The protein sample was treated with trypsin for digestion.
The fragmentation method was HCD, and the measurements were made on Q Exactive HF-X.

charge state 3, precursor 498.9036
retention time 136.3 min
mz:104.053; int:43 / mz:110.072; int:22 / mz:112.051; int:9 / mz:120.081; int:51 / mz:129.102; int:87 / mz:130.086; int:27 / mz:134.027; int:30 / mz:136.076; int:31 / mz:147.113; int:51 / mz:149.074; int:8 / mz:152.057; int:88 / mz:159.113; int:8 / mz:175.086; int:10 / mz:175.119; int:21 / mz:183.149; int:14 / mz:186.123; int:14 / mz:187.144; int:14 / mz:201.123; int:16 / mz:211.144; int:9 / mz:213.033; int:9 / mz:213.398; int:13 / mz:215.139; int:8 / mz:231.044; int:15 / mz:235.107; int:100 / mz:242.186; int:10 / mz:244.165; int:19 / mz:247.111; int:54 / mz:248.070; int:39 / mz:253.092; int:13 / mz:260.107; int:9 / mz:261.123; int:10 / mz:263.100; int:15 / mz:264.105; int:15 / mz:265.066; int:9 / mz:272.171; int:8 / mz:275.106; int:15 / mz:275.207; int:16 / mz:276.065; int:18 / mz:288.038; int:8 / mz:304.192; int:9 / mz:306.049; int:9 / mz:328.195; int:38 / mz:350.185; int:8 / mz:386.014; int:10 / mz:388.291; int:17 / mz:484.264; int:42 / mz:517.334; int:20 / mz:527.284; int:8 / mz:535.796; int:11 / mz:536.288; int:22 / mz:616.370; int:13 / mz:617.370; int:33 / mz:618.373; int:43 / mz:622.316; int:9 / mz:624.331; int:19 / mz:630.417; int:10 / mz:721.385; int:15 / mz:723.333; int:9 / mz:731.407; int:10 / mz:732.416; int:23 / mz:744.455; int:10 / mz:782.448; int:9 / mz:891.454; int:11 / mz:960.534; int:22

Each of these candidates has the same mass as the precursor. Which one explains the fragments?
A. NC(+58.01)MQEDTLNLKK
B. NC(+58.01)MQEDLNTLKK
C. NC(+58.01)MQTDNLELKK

Candidate C.

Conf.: 99%
Marked peaks: 104.053 is imm M | 129.102 is y1-H2O | 130.086 is y1-NH3 | 147.113 is y1 | 248.070 is a2 | 275.207 is y2 | 276.065 is b2 | 388.291 is y3 | 517.334 is y4 | 535.796 is y9-H2O++ | 536.288 is y9-NH3++ | 630.417 is y5 | 744.455 is y6 | 960.534 is y8